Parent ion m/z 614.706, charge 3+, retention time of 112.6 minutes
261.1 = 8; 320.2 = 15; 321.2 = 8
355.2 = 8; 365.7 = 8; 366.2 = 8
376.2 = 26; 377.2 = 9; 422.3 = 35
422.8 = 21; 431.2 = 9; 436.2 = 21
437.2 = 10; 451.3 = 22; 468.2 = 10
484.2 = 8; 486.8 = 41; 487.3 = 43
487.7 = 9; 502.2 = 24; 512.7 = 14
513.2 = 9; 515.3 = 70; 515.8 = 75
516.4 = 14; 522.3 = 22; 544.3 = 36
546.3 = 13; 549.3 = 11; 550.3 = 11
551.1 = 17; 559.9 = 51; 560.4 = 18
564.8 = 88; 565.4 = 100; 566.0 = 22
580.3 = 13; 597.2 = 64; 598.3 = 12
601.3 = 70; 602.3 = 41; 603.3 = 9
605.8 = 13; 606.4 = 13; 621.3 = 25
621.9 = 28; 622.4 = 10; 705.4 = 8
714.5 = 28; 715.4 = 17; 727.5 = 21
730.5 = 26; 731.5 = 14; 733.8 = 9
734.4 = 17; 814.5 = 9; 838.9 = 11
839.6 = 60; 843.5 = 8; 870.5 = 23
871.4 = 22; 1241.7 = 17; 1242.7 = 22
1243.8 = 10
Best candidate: [+304.2071]-QLLALEGVLPQPLF
Conf.: high, 90%
Molecular formula: C82[13C]7H145N17[15N]2O22
Cleavages seen: 9 of 13
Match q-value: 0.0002
Precursor neutral mass: 1841.096 Da
Marked peaks:
261.1 = 8 "none"; 320.2 = 15 "none"; 321.2 = 8 "none"
355.2 = 8 "none"; 365.7 = 8 "none"; 366.2 = 8 "b4++"
376.2 = 26 "y3"; 377.2 = 9 "y3 isotope"; 422.3 = 35 "b5++"
422.8 = 21 "none"; 431.2 = 9 "none"; 436.2 = 21 "none"
437.2 = 10 "none"; 451.3 = 22 "none"; 468.2 = 10 "none"
484.2 = 8 "none"; 486.8 = 41 "none"; 487.3 = 43 "y4-NH3 or b6++"
487.7 = 9 "none"; 502.2 = 24 "none"; 512.7 = 14 "none"
513.2 = 9 "none"; 515.3 = 70 "b7++"; 515.8 = 75 "none"
516.4 = 14 "none"; 522.3 = 22 "none"; 544.3 = 36 "none"
546.3 = 13 "b2"; 549.3 = 11 "none"; 550.3 = 11 "none"
551.1 = 17 "none"; 559.9 = 51 "none"; 560.4 = 18 "none"
564.8 = 88 "b8++"; 565.4 = 100 "none"; 566.0 = 22 "none"
580.3 = 13 "none"; 597.2 = 64 "none"; 598.3 = 12 "none"
601.3 = 70 "y5"; 602.3 = 41 "none"; 603.3 = 9 "none"
605.8 = 13 "none"; 606.4 = 13 "none"; 621.3 = 25 "b9++"
621.9 = 28 "none"; 622.4 = 10 "none"; 705.4 = 8 "none"
714.5 = 28 "y6"; 715.4 = 17 "y6 isotope"; 727.5 = 21 "none"
730.5 = 26 "b4"; 731.5 = 14 "b4 isotope"; 733.8 = 9 "none"
734.4 = 17 "none"; 814.5 = 9 "none"; 838.9 = 11 "b13++"
839.6 = 60 "none"; 843.5 = 8 "b5"; 870.5 = 23 "y8"
871.4 = 22 "none"; 1241.7 = 17 "b9"; 1242.7 = 22 "none"
1243.8 = 10 "none"

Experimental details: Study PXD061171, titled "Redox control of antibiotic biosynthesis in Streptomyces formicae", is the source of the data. This one is from Streptomyces formicae. Recorded for this sample: material: whole-cell biomass; medium: SFM agar; time: 5 days growth. The protein sample was treated with trypsin for digestion. The mass spectrometer used was Orbitrap Eclipse, with CID as the fragmentation method. Fragment tolerance: 0.5 m/z.